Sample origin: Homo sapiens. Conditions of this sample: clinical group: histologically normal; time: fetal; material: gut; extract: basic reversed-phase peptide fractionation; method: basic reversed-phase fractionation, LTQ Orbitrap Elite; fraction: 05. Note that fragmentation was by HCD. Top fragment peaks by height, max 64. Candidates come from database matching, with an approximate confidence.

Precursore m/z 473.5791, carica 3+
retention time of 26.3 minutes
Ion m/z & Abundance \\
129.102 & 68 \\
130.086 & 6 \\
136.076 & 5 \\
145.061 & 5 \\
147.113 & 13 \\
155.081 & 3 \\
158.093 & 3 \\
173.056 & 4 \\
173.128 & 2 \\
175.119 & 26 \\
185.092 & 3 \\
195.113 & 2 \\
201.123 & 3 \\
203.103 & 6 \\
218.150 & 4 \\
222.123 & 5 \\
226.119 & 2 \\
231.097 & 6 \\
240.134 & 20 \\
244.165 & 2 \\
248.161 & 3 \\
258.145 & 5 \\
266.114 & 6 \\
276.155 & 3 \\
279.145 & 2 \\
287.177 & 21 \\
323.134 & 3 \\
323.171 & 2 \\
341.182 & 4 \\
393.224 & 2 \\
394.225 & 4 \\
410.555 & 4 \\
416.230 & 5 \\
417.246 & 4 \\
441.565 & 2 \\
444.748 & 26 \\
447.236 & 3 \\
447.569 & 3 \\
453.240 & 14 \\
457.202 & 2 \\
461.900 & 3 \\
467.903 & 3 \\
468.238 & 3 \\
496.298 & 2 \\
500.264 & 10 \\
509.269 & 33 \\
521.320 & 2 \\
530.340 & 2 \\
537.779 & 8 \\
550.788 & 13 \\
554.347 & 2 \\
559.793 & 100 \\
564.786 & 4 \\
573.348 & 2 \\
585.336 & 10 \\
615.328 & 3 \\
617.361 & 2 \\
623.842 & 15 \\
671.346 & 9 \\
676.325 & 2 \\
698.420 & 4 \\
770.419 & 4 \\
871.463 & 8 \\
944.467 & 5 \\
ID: [Carbamyl]-EKTETVDRLER (prob. 0.99)
PTMs: carbamylation on the N-terminus | Elemental formula: C57H99N19O23 | Calculated mass: 1417.7161 Da | Mass error: -0.5 ppm | Matched intensity: 57% | Bonds covered: 8 of 10 | Protein's organism: Homo sapiens | Precursor neutral mass: 1417.715 Da
Fragment assignments: 145.06 -> a(1), 158.09 -> y(1)-NH3, 173.06 -> b(1), 173.13 -> int. TV-CO, 175.12 -> y(1), 201.12 -> int. TV, 203.10 -> int. TE-CO, 231.10 -> int. TE, 287.18 -> y(4) 2+, 394.23 -> y(6) 2+, 416.23 -> y(10) 3+, 417.25 -> y(3), 444.75 -> y(7) 2+, 467.90 -> parent-NH3 3+, 468.24 -> parent-NH3 3+ M+1, 500.26 -> y(8)-H2O 2+, 509.27 -> y(8) 2+, 550.79 -> y(9)-H2O 2+, 559.79 -> y(9) 2+, 573.35 -> y(4), 615.33 -> y(10)-NH3 2+, 623.84 -> y(10) 2+, 671.35 -> y(5)-NH3, 770.42 -> y(6)-NH3, 871.46 -> y(7)-NH3